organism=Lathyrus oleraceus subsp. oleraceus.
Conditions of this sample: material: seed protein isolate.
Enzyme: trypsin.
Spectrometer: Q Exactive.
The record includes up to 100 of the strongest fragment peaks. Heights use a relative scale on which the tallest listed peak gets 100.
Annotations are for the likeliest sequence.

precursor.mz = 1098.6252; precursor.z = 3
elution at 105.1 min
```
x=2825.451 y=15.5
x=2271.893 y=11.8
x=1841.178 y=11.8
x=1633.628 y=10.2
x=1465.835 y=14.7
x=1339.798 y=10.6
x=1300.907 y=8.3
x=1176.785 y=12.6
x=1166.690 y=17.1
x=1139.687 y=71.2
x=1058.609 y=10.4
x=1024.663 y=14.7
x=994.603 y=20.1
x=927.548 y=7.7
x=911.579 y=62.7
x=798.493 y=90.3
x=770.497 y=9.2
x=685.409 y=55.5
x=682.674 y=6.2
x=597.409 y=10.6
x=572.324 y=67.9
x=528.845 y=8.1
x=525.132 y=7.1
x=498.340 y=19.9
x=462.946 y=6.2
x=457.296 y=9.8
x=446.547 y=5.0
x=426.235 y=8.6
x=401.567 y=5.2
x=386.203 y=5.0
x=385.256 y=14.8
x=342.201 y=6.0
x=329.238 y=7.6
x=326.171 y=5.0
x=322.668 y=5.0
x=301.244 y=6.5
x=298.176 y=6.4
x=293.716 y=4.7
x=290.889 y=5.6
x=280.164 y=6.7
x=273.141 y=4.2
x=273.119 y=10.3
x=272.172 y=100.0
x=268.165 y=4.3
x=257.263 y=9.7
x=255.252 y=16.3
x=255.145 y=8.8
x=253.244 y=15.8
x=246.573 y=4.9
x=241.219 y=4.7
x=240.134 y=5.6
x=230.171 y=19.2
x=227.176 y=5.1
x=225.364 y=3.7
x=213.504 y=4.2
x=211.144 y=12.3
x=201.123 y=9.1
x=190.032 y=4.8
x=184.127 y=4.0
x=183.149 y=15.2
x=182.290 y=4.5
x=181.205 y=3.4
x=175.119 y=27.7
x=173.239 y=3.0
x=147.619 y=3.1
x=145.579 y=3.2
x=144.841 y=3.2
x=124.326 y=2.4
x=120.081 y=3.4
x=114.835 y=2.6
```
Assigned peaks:
175.119: y1 +R
272.172: y2 +P
385.256: y3 +I
498.340: y4 +L
597.409: y5 +V
1058.609: y10
329.238: b1 +(+229.16)-V
457.296: b2 +Q
572.324: b3 +D
685.409: b4 +L
798.493: b5 +L
911.579: b6 +L
1024.663: b7 +L
1139.687: b8 +D
1339.798: b10 +VT
255.145: y2-NH3
994.603: y10-CH4SO
1166.690: y12-CH4SO
1465.835: y15-CH4SO
301.244: a1
770.497: a5
183.149: int PL-CO
201.123: int VT
211.144: int PL
227.176: int LL
273.119: int SQG
280.164: int VTP-H2O
298.176: int VTP
342.201: int DLL
386.203: int LSQG
426.235: int PLSQ
230.171: tag ion
Match: (+229.16)-VQDLLLLDVTPLSQGLETAGGVM(+15.99)TVLIPR
Confidence in the match: 0.99
Mods: a TMT 6/10/11-plex tag on the N-terminus and oxidation on M23
Formula: C144[13C]4H254N35[15N]O45S
Calculated monoisotopic mass: 3292.8519 Da
Mass error: +0.6 ppm
Matched intensity: 75%
Bonds covered: 15 of 28
Observed mass: 3292.854 Da
Residues whose order the peaks leave open: V9-T10, P11-A19, G20-T24